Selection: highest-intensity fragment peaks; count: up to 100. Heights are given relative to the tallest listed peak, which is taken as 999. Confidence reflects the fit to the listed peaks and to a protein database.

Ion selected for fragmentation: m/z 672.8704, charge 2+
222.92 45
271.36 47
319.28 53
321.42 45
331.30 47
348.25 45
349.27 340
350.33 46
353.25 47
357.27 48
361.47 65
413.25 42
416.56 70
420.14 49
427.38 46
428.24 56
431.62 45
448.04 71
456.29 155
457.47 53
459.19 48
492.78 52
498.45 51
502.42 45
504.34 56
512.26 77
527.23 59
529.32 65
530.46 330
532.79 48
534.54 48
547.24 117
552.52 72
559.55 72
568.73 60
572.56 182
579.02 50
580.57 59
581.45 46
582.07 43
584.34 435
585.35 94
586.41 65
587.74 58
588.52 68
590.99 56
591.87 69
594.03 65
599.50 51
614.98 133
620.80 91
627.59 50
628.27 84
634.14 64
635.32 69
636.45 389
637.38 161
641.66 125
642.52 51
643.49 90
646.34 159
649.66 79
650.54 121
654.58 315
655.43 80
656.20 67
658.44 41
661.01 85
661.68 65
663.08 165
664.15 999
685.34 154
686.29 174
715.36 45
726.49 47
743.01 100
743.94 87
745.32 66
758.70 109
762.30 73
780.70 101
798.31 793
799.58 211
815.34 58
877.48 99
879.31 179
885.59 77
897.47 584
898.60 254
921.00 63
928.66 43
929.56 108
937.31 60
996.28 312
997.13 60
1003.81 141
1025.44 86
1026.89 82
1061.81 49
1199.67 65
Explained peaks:
319.28,y3
349.27,b3
350.33,b3 13C
420.14,a4
456.29,y4
457.47,y4 13C
527.23,y5
529.32,b5-H2O
547.24,b5
572.56,y11^2
584.34,y6
585.35,y6 13C
664.15,precursor-H2O^2
685.34,y7
798.31,y8
897.47,y9
898.60,y9 13C
996.28,y10
997.13,y10 13C
First choice: SNFVVLTGAHATK
Confidence: 99%
Alternatives: none in contention
Calculated mass: 1343.7197 Da; Explained intensity: 41%; Backbone bonds with an ion: 9 of 12; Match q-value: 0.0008; Protein match: GMC oxidoreductase (M408DRAFT_333991, A0A0C2W1K5); Organism: Serendipita vermifera

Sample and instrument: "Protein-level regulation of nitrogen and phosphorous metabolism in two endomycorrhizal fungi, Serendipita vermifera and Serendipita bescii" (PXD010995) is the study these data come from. Origin (species): Serendipita vermifera MAFF 305830. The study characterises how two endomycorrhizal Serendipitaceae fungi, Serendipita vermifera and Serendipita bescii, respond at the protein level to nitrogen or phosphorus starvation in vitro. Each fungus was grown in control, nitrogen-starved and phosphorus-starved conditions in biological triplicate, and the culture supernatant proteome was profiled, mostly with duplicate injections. The protease here was trypsin. Fragment masses are of low resolution, good to about 0.5 m/z.